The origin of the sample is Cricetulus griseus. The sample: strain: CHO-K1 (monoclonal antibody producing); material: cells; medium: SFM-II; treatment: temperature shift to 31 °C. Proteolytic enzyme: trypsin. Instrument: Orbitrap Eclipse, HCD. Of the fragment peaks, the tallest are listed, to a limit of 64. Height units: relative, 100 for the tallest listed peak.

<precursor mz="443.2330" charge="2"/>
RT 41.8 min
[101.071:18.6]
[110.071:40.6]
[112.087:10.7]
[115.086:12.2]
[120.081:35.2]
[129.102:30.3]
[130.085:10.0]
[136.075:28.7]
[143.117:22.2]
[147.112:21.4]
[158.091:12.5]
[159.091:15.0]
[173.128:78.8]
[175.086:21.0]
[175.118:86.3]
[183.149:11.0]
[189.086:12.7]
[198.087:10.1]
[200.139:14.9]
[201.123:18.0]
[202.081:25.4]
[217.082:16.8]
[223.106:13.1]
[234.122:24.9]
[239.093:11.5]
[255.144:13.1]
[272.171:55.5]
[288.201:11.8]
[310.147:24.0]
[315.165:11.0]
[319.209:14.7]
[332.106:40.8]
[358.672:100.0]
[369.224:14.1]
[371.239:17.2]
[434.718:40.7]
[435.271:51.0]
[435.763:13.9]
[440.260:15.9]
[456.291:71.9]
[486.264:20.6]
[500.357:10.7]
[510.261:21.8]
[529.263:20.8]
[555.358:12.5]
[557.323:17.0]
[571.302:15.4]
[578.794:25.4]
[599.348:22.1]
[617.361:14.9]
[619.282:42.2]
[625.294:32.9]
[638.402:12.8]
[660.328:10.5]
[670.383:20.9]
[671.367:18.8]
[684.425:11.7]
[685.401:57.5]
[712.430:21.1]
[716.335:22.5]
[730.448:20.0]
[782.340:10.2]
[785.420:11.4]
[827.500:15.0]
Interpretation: SNLMAPPR
Reliability: 0.99
Mods: none
Theoretical neutral mass: 884.4538 Da
Precursor error: -2.7 ppm
Bonds covered: 6 of 7
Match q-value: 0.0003
Precursor neutral mass: 884.451 Da
Interpreted peaks:
[101.071:18.6] <?>
[110.071:40.6] <?>
[112.087:10.7] <Imm-R-NH3>
[115.086:12.2] <?>
[120.081:35.2] <?>
[129.102:30.3] <?>
[130.085:10.0] <?>
[136.075:28.7] <?>
[143.117:22.2] <?>
[147.112:21.4] <?>
[158.091:12.5] <y1-NH3>
[159.091:15.0] <?>
[173.128:78.8] <?>
[175.086:21.0] <?>
[175.118:86.3] <y1>
[183.149:11.0] <?>
[189.086:12.7] <?>
[198.087:10.1] <?>
[200.139:14.9] <?>
[201.123:18.0] <?>
[202.081:25.4] <b2>
[217.082:16.8] <?>
[223.106:13.1] <?>
[234.122:24.9] <?>
[239.093:11.5] <?>
[255.144:13.1] <y2-NH3>
[272.171:55.5] <y2>
[288.201:11.8] <?>
[310.147:24.0] <?>
[315.165:11.0] <b3>
[319.209:14.7] <?>
[332.106:40.8] <?>
[358.672:100.0] <?>
[369.224:14.1] <y3>
[371.239:17.2] <?>
[434.718:40.7] <precursor-NH3(2+)>
[435.271:51.0] <?>
[435.763:13.9] <?>
[440.260:15.9] <y4>
[456.291:71.9] <?>
[486.264:20.6] <?>
[500.357:10.7] <?>
[510.261:21.8] <?>
[529.263:20.8] <?>
[555.358:12.5] <?>
[557.323:17.0] <?>
[571.302:15.4] <y5>
[578.794:25.4] <?>
[599.348:22.1] <?>
[617.361:14.9] <?>
[619.282:42.2] <?>
[625.294:32.9] <?>
[638.402:12.8] <?>
[660.328:10.5] <?>
[670.383:20.9] <?>
[671.367:18.8] <?>
[684.425:11.7] <?>
[685.401:57.5] <?>
[712.430:21.1] <?>
[716.335:22.5] <?>
[730.448:20.0] <?>
[782.340:10.2] <?>
[785.420:11.4] <?>
[827.500:15.0] <?>
Further peaks fit a co-eluting peptide: TDDVPLAR, charge 2, m/z 443.73; its peaks: b2 217.082, b3 332.106, y4 456.291, y5 555.358, y6 670.383